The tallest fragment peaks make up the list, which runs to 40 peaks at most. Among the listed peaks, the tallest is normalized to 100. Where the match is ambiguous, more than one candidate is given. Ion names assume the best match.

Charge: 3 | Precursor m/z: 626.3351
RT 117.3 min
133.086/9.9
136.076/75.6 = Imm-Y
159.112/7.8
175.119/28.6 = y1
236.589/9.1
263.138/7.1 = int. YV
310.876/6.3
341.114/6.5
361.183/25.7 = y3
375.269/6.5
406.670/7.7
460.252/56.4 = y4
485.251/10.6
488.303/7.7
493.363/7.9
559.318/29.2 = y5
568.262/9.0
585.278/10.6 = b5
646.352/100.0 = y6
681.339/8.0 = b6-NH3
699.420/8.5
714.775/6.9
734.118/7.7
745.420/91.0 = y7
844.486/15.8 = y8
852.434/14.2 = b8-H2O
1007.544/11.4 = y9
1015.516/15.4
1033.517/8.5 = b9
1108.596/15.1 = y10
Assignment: QGWVNIATYVVSVVADR
Estimated confidence: almost certain
Other candidates: none found
Modifications: none; Elemental formula: C85H133N23O25; Monoisotopic mass: 1875.9843 Da; Precursor mass error: -0.4 ppm; Explained intensity: 80%; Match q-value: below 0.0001; Taxon: Paracoccus denitrificans; Order not fixed by the main ion series: Q1-N5, I6-A7, A15-D16

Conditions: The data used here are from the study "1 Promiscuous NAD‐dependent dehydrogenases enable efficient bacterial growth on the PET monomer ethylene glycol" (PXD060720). The sample under study is from Paracoccus denitrificans SD1. Sample conditions: material: cells. Protein cleavage by trypsin. The peptide ions were fragmented by HCD; the mass spectrometer was Orbitrap Exploris 480.